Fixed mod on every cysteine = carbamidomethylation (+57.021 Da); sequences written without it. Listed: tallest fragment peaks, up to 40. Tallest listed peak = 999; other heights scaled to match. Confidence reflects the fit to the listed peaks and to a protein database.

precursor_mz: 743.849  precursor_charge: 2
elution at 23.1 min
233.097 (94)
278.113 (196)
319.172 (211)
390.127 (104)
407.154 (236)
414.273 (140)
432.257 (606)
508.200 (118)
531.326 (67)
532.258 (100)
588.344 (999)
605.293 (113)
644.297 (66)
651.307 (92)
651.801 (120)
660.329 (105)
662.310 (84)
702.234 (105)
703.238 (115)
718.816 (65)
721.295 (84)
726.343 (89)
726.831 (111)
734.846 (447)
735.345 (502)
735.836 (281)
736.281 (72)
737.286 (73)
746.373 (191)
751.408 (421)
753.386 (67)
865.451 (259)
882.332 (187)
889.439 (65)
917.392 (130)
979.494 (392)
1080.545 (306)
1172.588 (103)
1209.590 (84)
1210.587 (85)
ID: YNETNNYGVLSGR (confidence 0.99)
Mods: none
Matched intensity: 73%
Bonds covered: 10 of 12
Measured neutral mass: 1485.683 Da
Stretches of unproven order: S11-R13
Fragment annotation:
- 588.34: y6
- 432.26: y4
- 735.35: p-17^2
- 734.85: p-18^2
- 751.41: y7
- 979.49: y9
- 1080.55: y10
- 865.45: y8
- 407.15: b3
- 319.17: y3
- 278.11: b2
- 882.33: b7-17
- 508.20: b4
- 605.29: y11^2
- 390.13: b3-17
- 532.26: y10-17^2
- 1210.59: y11+i
- 662.31: y12^2
- 1209.59: y11
- 736.28: b6
- 531.33: y5

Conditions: organism=Flavobacterium sp. F52. Protein cleavage by trypsin. Run on Orbitrap Fusion.